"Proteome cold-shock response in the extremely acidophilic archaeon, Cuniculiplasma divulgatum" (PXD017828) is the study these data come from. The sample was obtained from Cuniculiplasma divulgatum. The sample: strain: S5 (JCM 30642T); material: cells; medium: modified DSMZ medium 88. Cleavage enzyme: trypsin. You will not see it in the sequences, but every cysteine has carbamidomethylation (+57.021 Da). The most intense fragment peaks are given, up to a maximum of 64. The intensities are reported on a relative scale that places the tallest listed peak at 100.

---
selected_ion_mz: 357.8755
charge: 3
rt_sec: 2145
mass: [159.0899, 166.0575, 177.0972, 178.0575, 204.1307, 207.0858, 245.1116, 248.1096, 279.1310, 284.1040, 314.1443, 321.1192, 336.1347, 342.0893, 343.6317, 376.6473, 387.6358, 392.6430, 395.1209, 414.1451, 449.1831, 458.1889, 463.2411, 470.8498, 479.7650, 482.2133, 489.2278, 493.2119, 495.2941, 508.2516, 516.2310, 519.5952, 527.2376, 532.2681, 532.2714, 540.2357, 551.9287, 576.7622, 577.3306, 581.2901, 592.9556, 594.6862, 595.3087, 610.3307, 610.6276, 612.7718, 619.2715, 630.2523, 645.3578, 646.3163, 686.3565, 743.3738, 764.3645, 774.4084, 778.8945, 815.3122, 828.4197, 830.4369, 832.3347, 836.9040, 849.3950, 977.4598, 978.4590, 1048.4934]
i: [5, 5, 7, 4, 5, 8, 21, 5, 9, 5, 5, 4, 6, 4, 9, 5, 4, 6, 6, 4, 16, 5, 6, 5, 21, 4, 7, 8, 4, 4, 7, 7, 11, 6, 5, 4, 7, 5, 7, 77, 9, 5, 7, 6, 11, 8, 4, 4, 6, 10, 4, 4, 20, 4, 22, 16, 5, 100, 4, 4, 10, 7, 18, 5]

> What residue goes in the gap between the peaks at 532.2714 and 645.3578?
That is a gap of 113.0864, so it matches leucine or isoleucine (L/I) (residue mass 113.0841).

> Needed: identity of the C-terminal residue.
The residue is arginine (R).

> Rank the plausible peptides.
LKGQIEEVR
Probability correct: 90%

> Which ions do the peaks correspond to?
y4	532.27
y5 +I	645.36
y7 +GQ	830.44
y8++ +K	479.77

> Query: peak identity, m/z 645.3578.
The ion at m/z 645.3578 is y5, corresponding to the last 5 residues (IEEVR), charge 1+.

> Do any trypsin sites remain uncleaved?
1 left uncut: after K2.

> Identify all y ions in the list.
y4, y5, y7 and y8.

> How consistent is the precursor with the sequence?
Error -3.5 ppm vs. calculated m/z 357.8767.